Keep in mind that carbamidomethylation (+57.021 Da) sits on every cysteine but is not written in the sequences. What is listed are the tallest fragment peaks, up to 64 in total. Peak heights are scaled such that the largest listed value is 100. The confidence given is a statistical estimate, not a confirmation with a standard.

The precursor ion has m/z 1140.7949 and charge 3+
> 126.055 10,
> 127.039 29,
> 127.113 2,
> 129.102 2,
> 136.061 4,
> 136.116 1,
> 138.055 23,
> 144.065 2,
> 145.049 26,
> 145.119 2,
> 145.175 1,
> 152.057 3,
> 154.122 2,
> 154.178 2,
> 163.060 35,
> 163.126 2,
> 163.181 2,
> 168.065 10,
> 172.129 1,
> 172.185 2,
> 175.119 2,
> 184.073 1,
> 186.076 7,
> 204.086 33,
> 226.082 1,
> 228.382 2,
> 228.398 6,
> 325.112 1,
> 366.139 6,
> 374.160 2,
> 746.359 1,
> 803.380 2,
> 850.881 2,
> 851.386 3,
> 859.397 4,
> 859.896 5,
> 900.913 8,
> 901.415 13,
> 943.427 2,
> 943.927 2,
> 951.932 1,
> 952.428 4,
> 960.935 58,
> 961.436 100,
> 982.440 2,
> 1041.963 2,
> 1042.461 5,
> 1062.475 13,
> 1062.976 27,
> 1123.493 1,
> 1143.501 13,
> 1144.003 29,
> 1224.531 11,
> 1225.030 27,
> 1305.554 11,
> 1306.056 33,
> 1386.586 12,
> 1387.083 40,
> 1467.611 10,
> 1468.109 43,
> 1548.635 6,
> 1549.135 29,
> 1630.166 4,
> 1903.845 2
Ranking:
* GCRPTN[Glycan:HexNAc2Hex8]ASAGPLCSNR (prob. 90%)
Modified residues: an N-glycan of composition HexNAc2Hex8 on N6; Chemical formula: C130H218N28O74S2; Theoretical neutral mass: 3419.3598 Da; Matched intensity: 56%; Cleavages seen: 4 of 15; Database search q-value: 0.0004; Precursor neutral mass: 3419.363 Da; Order taken from the database: G1-R3, P4-A9, P11-N15
What each peak is:
> 126.055 10 (none),
> 127.039 29 (none),
> 127.113 2 (none),
> 129.102 2 (none),
> 136.061 4 (none),
> 136.116 1 (none),
> 138.055 23 (HexNAc fragment),
> 144.065 2 (HexNAc fragment),
> 145.049 26 (none),
> 145.119 2 (none),
> 145.175 1 (none),
> 152.057 3 (none),
> 154.122 2 (none),
> 154.178 2 (none),
> 163.060 35 (none),
> 163.126 2 (none),
> 163.181 2 (none),
> 168.065 10 (HexNAc-2H2O),
> 172.129 1 (none),
> 172.185 2 (none),
> 175.119 2 (y1+),
> 184.073 1 (none),
> 186.076 7 (HexNAc-H2O),
> 204.086 33 (HexNAc),
> 226.082 1 (none),
> 228.382 2 (none),
> 228.398 6 (none),
> 325.112 1 (none),
> 366.139 6 (HexHexNAc),
> 374.160 2 (b3+),
> 746.359 1 (y6+),
> 803.380 2 (y7+),
> 850.881 2 (none),
> 851.386 3 (none),
> 859.397 4 (Y0++),
> 859.896 5 (Y0++ M+1),
> 900.913 8 (none),
> 901.415 13 (none),
> 943.427 2 (none),
> 943.927 2 (none),
> 951.932 1 (none),
> 952.428 4 (none),
> 960.935 58 (Y1++),
> 961.436 100 (Y1++ M+1),
> 982.440 2 (none),
> 1041.963 2 (none),
> 1042.461 5 (none),
> 1062.475 13 (Y2++),
> 1062.976 27 (Y2++ M+1),
> 1123.493 1 (none),
> 1143.501 13 (Y3++),
> 1144.003 29 (Y3++ M+1),
> 1224.531 11 (Y4++),
> 1225.030 27 (Y4++ M+1),
> 1305.554 11 (Y5++),
> 1306.056 33 (Y5++ M+1),
> 1386.586 12 (none),
> 1387.083 40 (none),
> 1467.611 10 (none),
> 1468.109 43 (none),
> 1548.635 6 (none),
> 1549.135 29 (none),
> 1630.166 4 (none),
> 1903.845 2 (none)

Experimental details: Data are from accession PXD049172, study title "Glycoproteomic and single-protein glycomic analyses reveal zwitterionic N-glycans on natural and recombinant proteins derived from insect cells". Species in the dataset: Spodoptera frugiperda and Trichoplusia ni. Sample conditions: strain: Sf9; material: whole cell lysate; medium: IPL-41 medium without additives; time: 4 days; extract: tryptic glycopeptides, IP-HILIC enriched; fraction: IP-HILIC fraction 39. Proteolytic enzyme: trypsin. The spectra were recorded on Orbitrap Exploris 480.